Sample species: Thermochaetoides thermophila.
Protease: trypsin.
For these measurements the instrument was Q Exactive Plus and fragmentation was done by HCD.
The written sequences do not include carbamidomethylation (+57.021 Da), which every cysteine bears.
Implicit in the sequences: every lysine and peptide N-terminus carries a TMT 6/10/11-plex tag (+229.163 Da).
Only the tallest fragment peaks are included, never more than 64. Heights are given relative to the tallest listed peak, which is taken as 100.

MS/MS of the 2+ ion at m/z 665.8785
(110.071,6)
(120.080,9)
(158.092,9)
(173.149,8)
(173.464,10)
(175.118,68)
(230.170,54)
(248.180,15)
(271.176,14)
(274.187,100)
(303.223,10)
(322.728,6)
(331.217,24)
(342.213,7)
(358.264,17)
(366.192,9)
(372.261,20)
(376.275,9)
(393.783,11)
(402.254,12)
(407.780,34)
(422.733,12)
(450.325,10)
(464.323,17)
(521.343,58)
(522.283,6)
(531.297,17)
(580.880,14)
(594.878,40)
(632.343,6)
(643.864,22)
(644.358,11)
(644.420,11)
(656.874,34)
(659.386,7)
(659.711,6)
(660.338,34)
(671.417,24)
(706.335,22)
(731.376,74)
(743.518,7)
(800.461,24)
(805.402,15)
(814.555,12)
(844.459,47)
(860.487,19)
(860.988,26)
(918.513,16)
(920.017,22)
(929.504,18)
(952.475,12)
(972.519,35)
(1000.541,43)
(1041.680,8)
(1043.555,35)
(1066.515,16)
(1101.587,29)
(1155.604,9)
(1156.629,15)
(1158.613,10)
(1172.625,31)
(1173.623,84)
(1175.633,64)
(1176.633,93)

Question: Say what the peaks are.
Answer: y1 +R = 175.118, y6 = 671.417, y7 +E = 800.461, y8 +E = 929.504, y9 +A = 1000.541, b1 +T = 331.217, b2 +A = 402.254, b3 +E = 531.297, b4 +E = 660.338, b5 +A = 731.376, b6 +I = 844.459, b7 +Q = 972.519, b8 +A = 1043.555, b9 +L = 1156.629, y1-NH3 = 158.092, y2-NH3 = 271.176, y3-NH3 = 342.213, a1 = 303.223, a4 = 632.343, parent-H2O 2+ = 656.874, tag ion = 230.170

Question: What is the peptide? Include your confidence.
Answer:
* TAEEAIQALR | confident
Likely interfering peptide: KGVAINFVTSEDVR [z=3] - y2 = 274.187, y6 = 706.335, b3 = 743.518, y7 = 805.402, b4 = 814.555, y8 = 952.475, b6 = 1041.680, y9 = 1066.515